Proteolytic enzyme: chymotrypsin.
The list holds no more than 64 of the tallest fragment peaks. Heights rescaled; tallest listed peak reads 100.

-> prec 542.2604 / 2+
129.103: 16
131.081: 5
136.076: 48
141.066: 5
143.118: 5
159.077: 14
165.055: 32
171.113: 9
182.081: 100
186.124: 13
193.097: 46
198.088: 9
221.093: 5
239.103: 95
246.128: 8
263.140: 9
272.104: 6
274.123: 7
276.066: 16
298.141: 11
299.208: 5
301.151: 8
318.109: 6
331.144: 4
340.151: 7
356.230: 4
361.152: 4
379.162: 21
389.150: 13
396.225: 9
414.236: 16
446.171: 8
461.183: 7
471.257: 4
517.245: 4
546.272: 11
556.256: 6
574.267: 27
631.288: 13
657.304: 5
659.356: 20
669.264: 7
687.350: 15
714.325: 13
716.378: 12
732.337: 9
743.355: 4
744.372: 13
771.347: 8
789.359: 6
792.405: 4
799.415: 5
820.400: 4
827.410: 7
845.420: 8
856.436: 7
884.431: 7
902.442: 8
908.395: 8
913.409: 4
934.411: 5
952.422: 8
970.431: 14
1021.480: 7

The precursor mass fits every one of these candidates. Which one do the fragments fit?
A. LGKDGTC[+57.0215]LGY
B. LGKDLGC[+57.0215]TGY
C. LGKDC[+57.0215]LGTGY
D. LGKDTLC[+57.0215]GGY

Option C, LGKDC[+57.0215]LGTGY. Counting the matched b and y ions gives 11 for A, 11 for B, 13 for C and 9 for D.

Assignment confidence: 99%
Ion assignments:
131.08: internal-GT-CO
136.08: imm. Y
141.07: internal-GT-H2O
143.12: a_2+
159.08: internal-GT
171.11: b_2+
182.08: y_1+
186.12: internal-GK
221.09: y_2-H2O+
239.10: y_2+
246.13: internal-C[+57.0215]L-CO
274.12: internal-C[+57.0215]L
276.07: internal-DC[+57.0215]
299.21: b_3+
301.15: internal-GKD
331.14: internal-C[+57.0215]LG
340.15: y_3+
379.16: y_4-H2O+
389.15: internal-DC[+57.0215]L
396.23: b_4-H2O+
414.24: b_4+
446.17: internal-DC[+57.0215]LG
461.18: internal-GKDC[+57.0215]
517.25: internal-KDC[+57.0215]L
546.27: a_5+
556.26: b_5-H2O+
574.27: b_5+
659.36: a_6+
687.35: b_6+
716.38: a_7+
744.37: b_7+
827.41: b_8-H2O+
845.42: b_8+
884.43: b_9-H2O+
902.44: b_9+
913.41: y_8+
952.42: y_9-H2O+
970.43: y_9+